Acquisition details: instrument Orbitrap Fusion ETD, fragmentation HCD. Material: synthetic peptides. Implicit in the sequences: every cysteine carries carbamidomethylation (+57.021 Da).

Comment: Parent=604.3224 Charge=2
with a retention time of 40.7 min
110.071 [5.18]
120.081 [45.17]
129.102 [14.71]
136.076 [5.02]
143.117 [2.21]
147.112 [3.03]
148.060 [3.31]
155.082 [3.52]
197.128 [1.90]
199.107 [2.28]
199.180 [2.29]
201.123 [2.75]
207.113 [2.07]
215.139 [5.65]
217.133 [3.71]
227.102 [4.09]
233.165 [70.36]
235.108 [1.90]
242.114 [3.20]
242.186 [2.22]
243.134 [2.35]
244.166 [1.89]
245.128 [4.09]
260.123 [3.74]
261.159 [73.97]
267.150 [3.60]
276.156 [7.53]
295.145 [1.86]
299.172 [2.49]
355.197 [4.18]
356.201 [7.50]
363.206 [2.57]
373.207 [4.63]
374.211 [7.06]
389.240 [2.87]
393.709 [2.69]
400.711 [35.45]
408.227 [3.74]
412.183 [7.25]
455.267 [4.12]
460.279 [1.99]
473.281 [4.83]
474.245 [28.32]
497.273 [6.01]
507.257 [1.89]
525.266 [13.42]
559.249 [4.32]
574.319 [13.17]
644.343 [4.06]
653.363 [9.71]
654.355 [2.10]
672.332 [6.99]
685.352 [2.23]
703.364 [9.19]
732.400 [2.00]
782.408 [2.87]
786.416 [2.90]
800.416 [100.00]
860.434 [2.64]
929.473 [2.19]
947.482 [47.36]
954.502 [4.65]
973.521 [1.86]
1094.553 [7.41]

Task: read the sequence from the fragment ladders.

With a charge of 2+, the precursor at m/z 604.3224 amounts to 1206.630 Da as a neutral molecule.

With water plus a proton (19.018) as the starting point, the y ladder from the C-terminus reads:
y1 148.060: +129.042 = E
y2 276.156: +128.096 = K
y3 389.240: +113.084 = L/I
y4 460.279: +71.039 = A
y ion 574.319: +114.040 = maybe N, or G + G
y ion 703.364: +129.045 = E
y ion 800.416: +97.052 = P
y ion 947.482: +147.066 = F
y ion 1094.553: +147.071 = F
Subtracting the last y ion from MH+: 113.08 = L/I

b series, N-terminal end first, starting from the mass of a proton (1.007):
b2 261.159: +260.152 = a gap that could be F + L/I
b3 408.227: +147.068 = F

The steps fix LFFPE(114.040 Da)ALKE, where a mass stands for residues that they leave open. Each L may be isoleucine.

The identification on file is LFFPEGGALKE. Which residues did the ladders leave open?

GG weighs 114.043, for the gap of 114.040.
The peptide's calculated mass is 1206.628 Da.

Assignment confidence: 99%
Labelled peaks:
F immonium: 120.081
y1: 148.060
internal PE-CO: 199.107
internal FP-CO: 217.133
internal PE: 227.102
a2: 233.165
internal LK: 242.186
internal FP: 245.128
b2: 261.159
internal FF-CO: 267.150
y2: 276.156
internal FF: 295.145
internal GGAL: 299.172
y3: 389.240
y8++: 400.711
b3: 408.227
internal PEGGA: 412.183
y4: 460.279
y9++: 474.245
internal PEGGAL: 525.266
y6: 574.319
y7-H2O: 685.352
y7: 703.364
y8-H2O: 782.408
y8: 800.416
y9-H2O: 929.473
y9: 947.482
y10: 1094.553